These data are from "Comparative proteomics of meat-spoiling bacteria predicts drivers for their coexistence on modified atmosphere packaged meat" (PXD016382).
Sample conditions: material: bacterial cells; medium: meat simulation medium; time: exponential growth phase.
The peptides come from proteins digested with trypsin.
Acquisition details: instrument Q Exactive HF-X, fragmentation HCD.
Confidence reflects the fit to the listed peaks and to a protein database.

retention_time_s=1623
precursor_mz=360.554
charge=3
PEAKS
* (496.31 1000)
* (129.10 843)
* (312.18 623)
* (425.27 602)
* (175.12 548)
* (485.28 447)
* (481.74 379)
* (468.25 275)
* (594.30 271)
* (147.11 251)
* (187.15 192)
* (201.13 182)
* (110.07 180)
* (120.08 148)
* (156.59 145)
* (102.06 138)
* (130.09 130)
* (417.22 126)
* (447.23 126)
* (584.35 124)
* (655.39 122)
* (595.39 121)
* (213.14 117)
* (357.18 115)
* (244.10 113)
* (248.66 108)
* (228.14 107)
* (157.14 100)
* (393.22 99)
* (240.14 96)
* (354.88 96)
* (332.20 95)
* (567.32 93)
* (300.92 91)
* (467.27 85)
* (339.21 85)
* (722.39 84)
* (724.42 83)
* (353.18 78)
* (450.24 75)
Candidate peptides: {"KLNEVAIHR": "99%"}
PTMs: none
Theoretical neutral mass: 1078.6247 Da
Intensity explained: 60%
Bonds covered: 6 of 8
Stretches of unproven order: K1-N3
Annotated peaks:
  102.06 Imm-E
  110.07 Imm-H
  156.59 y2++
  175.12 y1
  213.14 y3++
  228.14 internal LN
  244.10 internal NE
  248.66 y4++
  312.18 y2
  339.21 b3-NH3
  354.88 p-NH3+++
  357.18 internal LNE
  425.27 y3
  467.27 b4-H2O
  468.25 b4-NH3
  485.28 b4
  496.31 y4
  567.32 b5-NH3
  584.35 b5
  655.39 b6
  724.42 y6